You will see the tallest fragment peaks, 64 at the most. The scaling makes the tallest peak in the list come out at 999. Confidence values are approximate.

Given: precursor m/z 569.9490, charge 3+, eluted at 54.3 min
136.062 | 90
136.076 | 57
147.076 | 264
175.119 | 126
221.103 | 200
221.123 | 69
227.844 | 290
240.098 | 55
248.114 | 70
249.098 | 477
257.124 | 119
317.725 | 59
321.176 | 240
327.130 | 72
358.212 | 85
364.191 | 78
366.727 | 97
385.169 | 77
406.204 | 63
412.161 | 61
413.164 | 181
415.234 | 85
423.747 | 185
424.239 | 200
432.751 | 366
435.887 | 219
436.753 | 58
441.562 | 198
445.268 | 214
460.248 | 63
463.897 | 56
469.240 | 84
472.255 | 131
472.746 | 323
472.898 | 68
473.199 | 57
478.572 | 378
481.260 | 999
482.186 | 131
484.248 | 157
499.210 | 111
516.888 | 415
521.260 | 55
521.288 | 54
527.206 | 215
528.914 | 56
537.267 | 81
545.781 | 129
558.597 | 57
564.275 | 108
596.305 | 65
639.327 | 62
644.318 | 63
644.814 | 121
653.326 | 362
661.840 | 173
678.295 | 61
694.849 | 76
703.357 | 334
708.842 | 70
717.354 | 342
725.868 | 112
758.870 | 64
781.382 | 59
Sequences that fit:
1. [TMTpro]-RRDNDETNQQGA, 99%
Modified residues: a TMTpro tag on the N-terminus; Calculated monoisotopic mass: 1706.8257 Da; Precursor error: -0.3 ppm; From protein: Ubiquitin carboxyl-terminal hydrolase 39 (USP39, Q53GS9); Position in protein: 554-565; Protein's organism: Homo sapiens; Measured neutral mass: 1706.825 Da
Fragment assignments: [(481.260, "b5++"), (653.326, "b8++"), (717.354, "b9++"), (472.746, "b5-NH3++"), (147.076, "y2"), (423.747, "b4++"), (472.255, "b5-H2O++"), (545.781, "b6++"), (644.814, "b8-NH3++"), (257.124, "y3-H2O"), (564.275, "prec-NH3+++"), (366.727, "b3++"), (415.234, "b4-NH3++"), (358.212, "b3-NH3++"), (537.267, "b6-NH3++"), (708.842, "b9-NH3++"), (596.305, "b7++"), (644.318, "b8-H2O++"), (781.382, "b10++"), (473.199, "int. ETNQ")]

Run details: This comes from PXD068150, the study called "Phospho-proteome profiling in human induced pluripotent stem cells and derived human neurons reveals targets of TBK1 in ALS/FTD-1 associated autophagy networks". The sample is from Homo sapiens. Sample details: method: TMTpro 18-plex, Orbitrap HCD MS2. Protein digestion was performed with trypsin. The experiment used HCD for fragmentation.